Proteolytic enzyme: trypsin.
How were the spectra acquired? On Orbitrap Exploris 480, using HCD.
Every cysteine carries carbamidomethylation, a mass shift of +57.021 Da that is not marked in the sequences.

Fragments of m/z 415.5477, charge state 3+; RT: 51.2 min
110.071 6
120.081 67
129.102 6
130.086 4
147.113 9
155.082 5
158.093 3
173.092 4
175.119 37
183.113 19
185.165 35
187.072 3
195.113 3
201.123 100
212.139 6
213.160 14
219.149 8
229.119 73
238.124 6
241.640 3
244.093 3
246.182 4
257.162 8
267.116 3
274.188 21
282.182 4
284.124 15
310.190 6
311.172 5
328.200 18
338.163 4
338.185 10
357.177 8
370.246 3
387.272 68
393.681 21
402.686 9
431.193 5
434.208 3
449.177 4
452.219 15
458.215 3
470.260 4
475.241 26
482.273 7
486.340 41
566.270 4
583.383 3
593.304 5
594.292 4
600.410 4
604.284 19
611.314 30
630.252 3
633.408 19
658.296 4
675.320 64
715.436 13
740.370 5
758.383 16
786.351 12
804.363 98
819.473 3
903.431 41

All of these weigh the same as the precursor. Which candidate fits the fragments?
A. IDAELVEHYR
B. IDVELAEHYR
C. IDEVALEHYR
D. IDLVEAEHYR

Select D (IDLVEAEHYR).

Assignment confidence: 99%
Matched peaks: 175.119 -> y1+, 338.185 -> y2+, 475.241 -> y3+, 238.124 -> y3++, 604.284 -> y4+, 675.320 -> y5+, 338.163 -> y5++, 804.363 -> y6+, 402.686 -> y6++, 903.431 -> y7+, 452.219 -> y7++, 566.270 -> y9++, 229.119 -> b2+, 158.093 -> y1-NH3+, 458.215 -> y3-NH3+, 658.296 -> y5-NH3+, 786.351 -> y6-H2O+, 393.681 -> y6-H2O++, 201.123 -> a2+, 185.165 -> int(LV-CO), 213.160 -> int(LV), 110.071 -> imm(H)
Looks chimeric with: KAQPGEFVIVR (3+), giving 274.188 -> y2+, 328.200 -> b3+, 387.272 -> y3+, 482.273 -> b5+, 486.340 -> y4+, 611.314 -> b6+, 633.408 -> y5+, 758.383 -> b7+, 819.473 -> y7+